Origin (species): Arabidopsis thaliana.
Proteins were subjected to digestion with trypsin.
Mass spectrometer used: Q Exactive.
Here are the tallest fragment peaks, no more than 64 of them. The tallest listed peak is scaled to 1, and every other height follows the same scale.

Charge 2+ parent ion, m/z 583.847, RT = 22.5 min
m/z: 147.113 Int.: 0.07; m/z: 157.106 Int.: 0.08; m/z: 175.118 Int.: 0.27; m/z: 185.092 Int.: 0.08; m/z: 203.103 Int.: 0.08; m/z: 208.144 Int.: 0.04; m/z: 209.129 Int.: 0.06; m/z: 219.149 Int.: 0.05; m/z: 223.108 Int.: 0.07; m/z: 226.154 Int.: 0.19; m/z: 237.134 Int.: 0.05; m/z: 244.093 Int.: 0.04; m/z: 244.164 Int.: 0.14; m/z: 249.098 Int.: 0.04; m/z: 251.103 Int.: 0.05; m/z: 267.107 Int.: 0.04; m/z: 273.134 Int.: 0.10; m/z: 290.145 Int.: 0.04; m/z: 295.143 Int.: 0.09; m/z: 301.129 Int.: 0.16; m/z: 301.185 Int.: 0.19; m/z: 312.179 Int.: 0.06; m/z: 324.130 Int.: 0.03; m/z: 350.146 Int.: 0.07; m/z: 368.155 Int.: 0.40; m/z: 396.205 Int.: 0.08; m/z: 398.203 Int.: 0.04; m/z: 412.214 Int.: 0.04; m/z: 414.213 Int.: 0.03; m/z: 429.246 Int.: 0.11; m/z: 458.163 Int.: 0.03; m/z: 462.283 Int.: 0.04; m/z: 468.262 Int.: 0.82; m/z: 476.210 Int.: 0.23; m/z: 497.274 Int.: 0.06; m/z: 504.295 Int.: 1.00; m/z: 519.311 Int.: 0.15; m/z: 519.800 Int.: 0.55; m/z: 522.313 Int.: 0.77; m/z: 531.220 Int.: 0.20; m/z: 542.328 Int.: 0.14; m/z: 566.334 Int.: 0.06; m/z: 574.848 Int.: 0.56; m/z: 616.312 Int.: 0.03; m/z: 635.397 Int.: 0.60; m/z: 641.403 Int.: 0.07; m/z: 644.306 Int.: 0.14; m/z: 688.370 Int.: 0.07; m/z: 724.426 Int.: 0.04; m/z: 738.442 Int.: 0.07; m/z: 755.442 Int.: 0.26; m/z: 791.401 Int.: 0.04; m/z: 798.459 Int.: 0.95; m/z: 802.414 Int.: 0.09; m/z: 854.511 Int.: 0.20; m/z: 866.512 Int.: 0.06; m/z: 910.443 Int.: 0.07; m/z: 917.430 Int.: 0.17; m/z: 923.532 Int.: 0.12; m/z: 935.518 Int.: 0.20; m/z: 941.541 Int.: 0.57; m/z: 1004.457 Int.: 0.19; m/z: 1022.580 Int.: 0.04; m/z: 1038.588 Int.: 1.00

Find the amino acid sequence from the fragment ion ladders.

Neutral precursor mass: 1165.679 Da, from m/z 583.847 at charge 2+.

In the y series, reading runs from the C-terminus and begins at water plus a proton (19.018):
y1 147.113: +128.095 = K
y2 244.164: +97.051 = P
y3 301.185: +57.021 = G
y4 429.246: +128.061 = Q
y5 542.328: +113.082 = L/I
y6 641.403: +99.075 = V
y7 755.442: +114.039 = N
y8 854.511: +99.069 = V
y9 941.541: +87.030 = S
y10 1038.588: +97.047 = P
From the last y ion to the whole peptide (MH+): 128.10 = K

We read the b series from the N-terminus, starting from a proton (1.007):
b2 226.154: +225.147 = possibly K + P (order not shown)
b? 738.442: +512.288 = an unread stretch
b? 866.512: +128.070 = Q
b? 923.532: +57.020 = G
Remaining mass between the last b ion and MH+ - H2O: 225.14 = possibly K + P (order not shown)

The matched sequence, KPSVNVIQGPK, has a theoretical mass of 1165.682 Da. Note that the steps do not separate L from I.

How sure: 0.99
Annotated peaks:
* 147.113 = y1
* 208.144 = b2-H2O
* 209.129 = b2-NH3
* 226.154 = b2
* 244.164 = y2
* 301.185 = y3
* 398.203 = internal PSVN
* 412.214 = y4-NH3
* 429.246 = y4
* 497.274 = internal PSVNV
* 519.800 = y10^2
* 542.328 = y5
* 574.848 = p-H2O^2
* 641.403 = y6
* 738.442 = b7
* 755.442 = y7
* 854.511 = y8
* 866.512 = b8
* 923.532 = b9
* 941.541 = y9
* 1038.588 = y10